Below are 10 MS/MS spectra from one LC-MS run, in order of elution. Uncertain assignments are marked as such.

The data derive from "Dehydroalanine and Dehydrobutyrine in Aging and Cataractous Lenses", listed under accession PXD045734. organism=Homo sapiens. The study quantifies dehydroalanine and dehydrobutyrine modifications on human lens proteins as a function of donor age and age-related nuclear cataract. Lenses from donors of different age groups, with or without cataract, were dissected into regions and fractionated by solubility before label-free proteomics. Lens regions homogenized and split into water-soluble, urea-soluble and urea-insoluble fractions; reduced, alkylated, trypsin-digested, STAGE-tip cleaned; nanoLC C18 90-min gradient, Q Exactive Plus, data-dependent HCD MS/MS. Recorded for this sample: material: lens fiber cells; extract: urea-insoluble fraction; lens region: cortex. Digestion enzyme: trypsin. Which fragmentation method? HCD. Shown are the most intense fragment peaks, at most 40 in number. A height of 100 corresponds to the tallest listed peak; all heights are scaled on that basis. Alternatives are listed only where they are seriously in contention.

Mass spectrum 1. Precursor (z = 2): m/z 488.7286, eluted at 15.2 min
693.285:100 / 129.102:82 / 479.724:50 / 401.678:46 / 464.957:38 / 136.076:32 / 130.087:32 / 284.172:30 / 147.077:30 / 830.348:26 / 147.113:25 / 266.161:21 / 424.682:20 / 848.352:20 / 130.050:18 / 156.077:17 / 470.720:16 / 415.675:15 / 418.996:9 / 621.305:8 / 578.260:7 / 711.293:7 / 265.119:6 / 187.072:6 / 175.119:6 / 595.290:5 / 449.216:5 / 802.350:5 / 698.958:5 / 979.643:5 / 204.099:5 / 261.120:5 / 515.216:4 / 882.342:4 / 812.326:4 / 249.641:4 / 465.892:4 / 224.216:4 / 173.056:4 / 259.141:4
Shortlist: {"YEREDHK": "95%"}
Precursor error: +1.7 ppm
Explained intensity: 60%
Source protein: Gamma-crystallin C (CRYGC, P07315)
Termini: one end was not made by the enzyme
Matched peaks: 129.102 -> y1-H2O, 130.087 -> y1-NH3, 136.076 -> immonium Y, 147.113 -> y1, 265.119 -> a2, 266.161 -> y2-H2O, 284.172 -> y2, 415.675 -> b6++, 449.216 -> b3, 479.724 -> precursor-H2O++, 578.260 -> b4, 693.285 -> b5, 802.350 -> a6, 812.326 -> b6-H2O, 830.348 -> b6

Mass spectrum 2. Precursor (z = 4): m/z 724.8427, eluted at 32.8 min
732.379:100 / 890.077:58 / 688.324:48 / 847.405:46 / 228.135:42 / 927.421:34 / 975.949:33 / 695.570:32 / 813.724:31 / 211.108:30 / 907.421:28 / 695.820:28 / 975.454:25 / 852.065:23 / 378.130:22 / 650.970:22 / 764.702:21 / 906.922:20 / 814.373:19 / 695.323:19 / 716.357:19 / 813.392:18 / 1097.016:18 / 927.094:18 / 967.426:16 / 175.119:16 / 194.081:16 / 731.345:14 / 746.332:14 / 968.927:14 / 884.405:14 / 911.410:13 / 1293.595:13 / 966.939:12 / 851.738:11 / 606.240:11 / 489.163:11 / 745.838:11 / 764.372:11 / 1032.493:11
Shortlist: {"VQDDFVEIHGKHN(deam)ERQDDHGYISR isolated at M+1": "80%"}
Matched peaks: 175.119 -> y1, 211.108 -> b2-NH3, 228.135 -> b2, 378.130 -> internal DDF, 688.324 -> y11++, 731.345 -> y18+++, 732.379 -> y6, 745.838 -> y12++, 764.372 -> y19+++, 764.702 -> y19+++ isotope, 813.392 -> y20+++, 813.724 -> y20+++ isotope, 814.373 -> y13++, 847.405 -> y7, 851.738 -> y21+++, 852.065 -> y21+++ isotope, 890.077 -> y22+++, 906.922 -> y15++, 907.421 -> y15++ isotope, 966.939 -> y16-NH3++, 975.454 -> y16++, 975.949 -> y16++ isotope

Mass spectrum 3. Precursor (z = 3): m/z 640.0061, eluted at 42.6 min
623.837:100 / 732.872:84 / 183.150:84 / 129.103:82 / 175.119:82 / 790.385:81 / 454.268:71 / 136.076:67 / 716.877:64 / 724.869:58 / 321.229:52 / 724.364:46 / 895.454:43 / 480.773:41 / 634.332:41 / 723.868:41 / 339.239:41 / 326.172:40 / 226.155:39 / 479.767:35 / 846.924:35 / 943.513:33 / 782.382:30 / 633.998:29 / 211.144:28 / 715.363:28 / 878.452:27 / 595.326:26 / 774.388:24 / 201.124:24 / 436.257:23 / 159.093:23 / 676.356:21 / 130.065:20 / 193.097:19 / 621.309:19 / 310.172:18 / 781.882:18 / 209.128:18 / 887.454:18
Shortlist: {"KPIDW(diox)GAASPAVQSFRR": "90%"}
Precursor error: +5.6 ppm
Explained intensity: 72%
Source protein: Gamma-crystallin S (CRYGS, P22914)
Matched peaks: 159.093 -> immonium W, 175.119 -> y1, 183.150 -> internal PI-CO, 209.128 -> b2-NH3, 211.144 -> internal PI, 226.155 -> b2, 321.229 -> b3-H2O, 326.172 -> internal PID, 339.239 -> b3, 436.257 -> b4-H2O, 454.268 -> b4, 480.773 -> y8++, 595.326 -> y11++, 623.837 -> y12++, 633.998 -> precursor-H2O+++, 634.332 -> precursor-NH3+++, 676.356 -> y5-NH3, 723.868 -> y13-H2O++, 724.364 -> y13-NH3++, 724.869 -> y13-NH3++ isotope, 732.872 -> y13++, 782.382 -> b7-H2O, 790.385 -> y14++, 846.924 -> y15++, 895.454 -> y16++, 943.513 -> y8-NH3

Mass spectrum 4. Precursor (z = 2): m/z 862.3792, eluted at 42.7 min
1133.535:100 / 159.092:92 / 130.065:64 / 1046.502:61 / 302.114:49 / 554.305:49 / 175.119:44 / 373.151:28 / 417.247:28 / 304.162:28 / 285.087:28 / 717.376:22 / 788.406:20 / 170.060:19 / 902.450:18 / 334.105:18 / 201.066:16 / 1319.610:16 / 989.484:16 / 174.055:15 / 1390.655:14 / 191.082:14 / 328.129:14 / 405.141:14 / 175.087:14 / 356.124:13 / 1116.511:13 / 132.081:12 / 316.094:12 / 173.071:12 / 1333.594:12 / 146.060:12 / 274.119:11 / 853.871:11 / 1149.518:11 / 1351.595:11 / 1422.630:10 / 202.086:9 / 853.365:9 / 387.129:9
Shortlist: {"WDAW(diox)SGSNAYHIER": "85%"}
Precursor error: +3.0 ppm
Explained intensity: 67%
Source protein: Beta-crystallin A3 (CRYBA1, P05813)
Matched peaks: 159.092 -> immonium W, 175.119 -> y1, 274.119 -> a2, 302.114 -> b2, 304.162 -> y2, 373.151 -> b3, 405.141 -> internal DAW(diox), 417.247 -> y3, 554.305 -> y4, 717.376 -> y5, 788.406 -> y6, 853.365 -> precursor-H2O++, 853.871 -> precursor-NH3++, 902.450 -> y7, 989.484 -> y8, 1046.502 -> y9, 1116.511 -> y10-NH3, 1133.535 -> y10, 1333.594 -> y11-H2O, 1351.595 -> y11, 1422.630 -> y12

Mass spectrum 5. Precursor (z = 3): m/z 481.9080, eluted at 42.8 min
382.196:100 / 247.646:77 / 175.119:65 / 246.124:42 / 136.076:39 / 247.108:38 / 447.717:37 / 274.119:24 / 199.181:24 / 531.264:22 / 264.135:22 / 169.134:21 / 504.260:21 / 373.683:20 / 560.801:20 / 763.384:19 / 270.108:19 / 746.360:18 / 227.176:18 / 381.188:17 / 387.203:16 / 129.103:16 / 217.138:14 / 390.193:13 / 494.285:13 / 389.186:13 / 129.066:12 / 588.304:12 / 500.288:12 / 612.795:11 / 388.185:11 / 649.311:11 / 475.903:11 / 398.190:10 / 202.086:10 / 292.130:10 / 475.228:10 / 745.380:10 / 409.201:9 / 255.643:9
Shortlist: no peptide assigned

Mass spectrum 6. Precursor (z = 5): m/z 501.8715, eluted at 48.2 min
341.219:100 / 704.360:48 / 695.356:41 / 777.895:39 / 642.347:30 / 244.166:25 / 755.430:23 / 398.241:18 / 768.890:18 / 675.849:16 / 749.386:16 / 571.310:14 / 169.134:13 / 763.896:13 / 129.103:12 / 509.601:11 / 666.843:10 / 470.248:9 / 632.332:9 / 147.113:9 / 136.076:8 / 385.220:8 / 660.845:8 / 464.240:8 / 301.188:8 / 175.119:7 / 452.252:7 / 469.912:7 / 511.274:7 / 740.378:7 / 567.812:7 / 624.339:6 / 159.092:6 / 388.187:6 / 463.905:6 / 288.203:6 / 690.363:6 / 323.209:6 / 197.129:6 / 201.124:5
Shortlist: {"LRDK(cam)QWHLEGSFPVLATEPPK": "40%", "LRDKQWH(cam)LEGSFPVLATEPPK": "30%"}
The doubt is over which residue is modified.
Matched peaks for the first candidate: 129.103 -> y1-H2O, 147.113 -> y1, 159.092 -> immonium W, 169.134 -> internal PV-CO, 197.129 -> internal PV, 244.166 -> y2, 323.209 -> y3-H2O, 341.219 -> y3, 385.220 -> b3, 452.252 -> y4-H2O, 469.912 -> b11+++, 470.248 -> b11+++ isotope, 511.274 -> b7++, 567.812 -> b8++, 571.310 -> y5, 624.339 -> y6-H2O, 632.332 -> b9++, 642.347 -> y6, 660.845 -> b10++, 695.356 -> b11-H2O++, 704.360 -> b11++, 755.430 -> y7, 768.890 -> b12-H2O++, 777.895 -> b12++

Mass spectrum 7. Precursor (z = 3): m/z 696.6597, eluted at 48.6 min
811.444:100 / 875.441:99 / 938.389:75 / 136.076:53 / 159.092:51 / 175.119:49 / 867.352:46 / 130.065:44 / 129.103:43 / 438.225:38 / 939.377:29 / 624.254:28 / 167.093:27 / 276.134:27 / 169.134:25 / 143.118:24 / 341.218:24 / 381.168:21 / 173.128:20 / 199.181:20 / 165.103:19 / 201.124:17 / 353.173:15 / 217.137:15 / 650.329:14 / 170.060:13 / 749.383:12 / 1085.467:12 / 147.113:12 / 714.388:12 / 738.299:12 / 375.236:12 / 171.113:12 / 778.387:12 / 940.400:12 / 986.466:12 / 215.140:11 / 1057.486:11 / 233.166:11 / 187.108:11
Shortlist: {"(cam)-HWNEWGAFQPQM(ox)QSLR": "40%", "H(cam)WNEWGAFQPQM(ox)QSLR": "30%"}
The doubt is over which residue is modified.
Matched peaks for the first candidate: 159.092 -> immonium W, 167.093 -> a1, 173.128 -> internal SL-CO, 175.119 -> y1, 201.124 -> internal SL, 276.134 -> internal FQ, 353.173 -> a2, 375.236 -> y3, 381.168 -> b2, 438.225 -> y7++, 624.254 -> b4, 650.329 -> y5, 714.388 -> y6-CH4SO, 778.387 -> y6, 811.444 -> y7-CH4SO, 867.352 -> b6, 875.441 -> y7, 938.389 -> b7, 986.466 -> y8-NH3, 1085.467 -> b8

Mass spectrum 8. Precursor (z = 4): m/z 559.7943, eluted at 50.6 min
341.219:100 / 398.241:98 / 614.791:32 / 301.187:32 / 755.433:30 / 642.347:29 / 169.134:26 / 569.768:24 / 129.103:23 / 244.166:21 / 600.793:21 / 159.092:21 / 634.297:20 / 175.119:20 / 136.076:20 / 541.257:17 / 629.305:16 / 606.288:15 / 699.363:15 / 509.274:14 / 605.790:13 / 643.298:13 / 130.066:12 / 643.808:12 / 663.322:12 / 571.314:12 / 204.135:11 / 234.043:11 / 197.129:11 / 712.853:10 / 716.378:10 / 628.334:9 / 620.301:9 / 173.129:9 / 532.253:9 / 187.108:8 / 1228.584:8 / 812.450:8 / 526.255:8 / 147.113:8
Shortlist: no confident match

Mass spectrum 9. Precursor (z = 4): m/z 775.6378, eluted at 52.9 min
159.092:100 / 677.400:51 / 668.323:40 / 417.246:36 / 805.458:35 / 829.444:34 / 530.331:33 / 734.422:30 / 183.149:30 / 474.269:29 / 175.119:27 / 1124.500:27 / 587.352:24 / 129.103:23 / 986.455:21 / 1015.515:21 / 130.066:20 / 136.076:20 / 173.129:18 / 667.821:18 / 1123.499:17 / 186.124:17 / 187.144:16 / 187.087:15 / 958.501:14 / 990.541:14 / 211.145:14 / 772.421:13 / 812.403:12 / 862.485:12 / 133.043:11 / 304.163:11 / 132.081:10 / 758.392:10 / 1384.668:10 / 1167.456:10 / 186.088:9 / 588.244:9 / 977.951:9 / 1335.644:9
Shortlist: {"(cam)-SLKVESGAWIGYEHTSFC(cam)GQQFILER": "15%", "SLK(cam)VESGAWIGYEHTSFC(cam)GQQFILER": "10%", "SLKVESGAWIGYEH(cam)TSFC(cam)GQQFILER": "5%"}
The doubt is over which residue is modified.
Matched peaks for the first candidate: 133.043 -> immonium C(cam), 136.076 -> immonium Y, 159.092 -> immonium W, 175.119 -> y1, 186.088 -> internal GQ, 304.163 -> y2, 417.246 -> y3, 530.331 -> y4, 677.400 -> y5, 805.458 -> y6, 829.444 -> b8, 977.951 -> y16-NH3++, 986.455 -> y16++, 990.541 -> y8, 1015.515 -> b9, 1384.668 -> y11

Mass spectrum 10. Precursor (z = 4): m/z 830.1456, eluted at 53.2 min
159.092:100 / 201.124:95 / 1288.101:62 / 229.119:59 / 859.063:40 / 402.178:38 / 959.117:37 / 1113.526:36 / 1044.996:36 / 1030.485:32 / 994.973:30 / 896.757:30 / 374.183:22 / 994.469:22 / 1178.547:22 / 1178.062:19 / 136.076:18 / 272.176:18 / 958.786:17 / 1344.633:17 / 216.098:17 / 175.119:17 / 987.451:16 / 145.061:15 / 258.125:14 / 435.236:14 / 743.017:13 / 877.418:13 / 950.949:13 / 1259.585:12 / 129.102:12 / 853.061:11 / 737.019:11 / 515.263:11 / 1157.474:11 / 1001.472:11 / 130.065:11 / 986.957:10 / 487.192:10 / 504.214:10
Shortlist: {"VESGAWIGYEHTSFC(cam)GQ(deam)QFILERGEYPR": "45%", "VESGAWIGYEHTSFC(cam)GQQ(deam)FILERGEYPR": "45%"}
The doubt is over which residue is modified.
Source protein: Beta-crystallin A3 (CRYBA1, P05813)
Matched peaks for the first candidate: 136.076 -> immonium Y, 145.061 -> internal SG, 159.092 -> immonium W, 175.119 -> y1, 201.124 -> a2, 216.098 -> internal SGA, 229.119 -> b2, 258.125 -> internal AW, 272.176 -> y2, 402.178 -> internal SGAW, 435.236 -> y3, 487.192 -> internal GYEH, 859.063 -> y21+++, 877.418 -> y14++, 896.757 -> y22+++, 950.949 -> y15++, 958.786 -> y23+++, 959.117 -> y23+++ isotope, 994.469 -> y16++, 994.973 -> y16++ isotope, 1001.472 -> y25+++, 1030.485 -> y26+++, 1044.996 -> y17++, 1113.526 -> y18++, 1259.585 -> y20++, 1288.101 -> y21++, 1344.633 -> y22++